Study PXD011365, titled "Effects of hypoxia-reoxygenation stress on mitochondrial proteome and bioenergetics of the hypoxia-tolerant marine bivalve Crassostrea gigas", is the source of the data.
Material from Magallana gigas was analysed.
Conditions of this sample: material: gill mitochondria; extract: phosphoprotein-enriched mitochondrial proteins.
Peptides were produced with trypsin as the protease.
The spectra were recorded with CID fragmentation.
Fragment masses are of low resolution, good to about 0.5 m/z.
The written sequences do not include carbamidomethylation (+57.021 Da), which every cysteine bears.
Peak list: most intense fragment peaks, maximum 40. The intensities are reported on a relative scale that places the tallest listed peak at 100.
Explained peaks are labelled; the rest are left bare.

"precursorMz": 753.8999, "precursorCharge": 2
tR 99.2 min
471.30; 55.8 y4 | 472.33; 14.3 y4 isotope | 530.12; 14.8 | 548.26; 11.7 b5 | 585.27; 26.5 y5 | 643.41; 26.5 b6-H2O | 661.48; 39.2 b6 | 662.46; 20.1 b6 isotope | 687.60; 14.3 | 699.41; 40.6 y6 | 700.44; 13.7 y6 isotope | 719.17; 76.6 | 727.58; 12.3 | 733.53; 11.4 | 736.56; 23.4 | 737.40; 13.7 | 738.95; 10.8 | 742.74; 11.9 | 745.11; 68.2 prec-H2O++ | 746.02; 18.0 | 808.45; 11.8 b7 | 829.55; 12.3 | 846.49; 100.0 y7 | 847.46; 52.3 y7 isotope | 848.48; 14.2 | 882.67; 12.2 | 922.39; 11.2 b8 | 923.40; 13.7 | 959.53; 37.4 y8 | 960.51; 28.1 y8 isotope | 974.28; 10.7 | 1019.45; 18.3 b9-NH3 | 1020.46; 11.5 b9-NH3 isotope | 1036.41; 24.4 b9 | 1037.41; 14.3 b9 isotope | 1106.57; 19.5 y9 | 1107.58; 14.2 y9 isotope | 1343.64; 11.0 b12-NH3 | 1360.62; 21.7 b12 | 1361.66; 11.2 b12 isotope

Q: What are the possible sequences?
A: LASEFIFNNPNIK [99%]

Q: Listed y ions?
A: y4, y5, y6, y7, y8 and y9.

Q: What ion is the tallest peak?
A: That's y7 at m/z 846.49, in other words the last 7 residues (FNNPNIK), charge 1+.

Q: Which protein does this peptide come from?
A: Iron-sulfur cluster assembly 1 homolog, mitochondrial (CGI_10014646, K1P9S4), residues 105 to 117.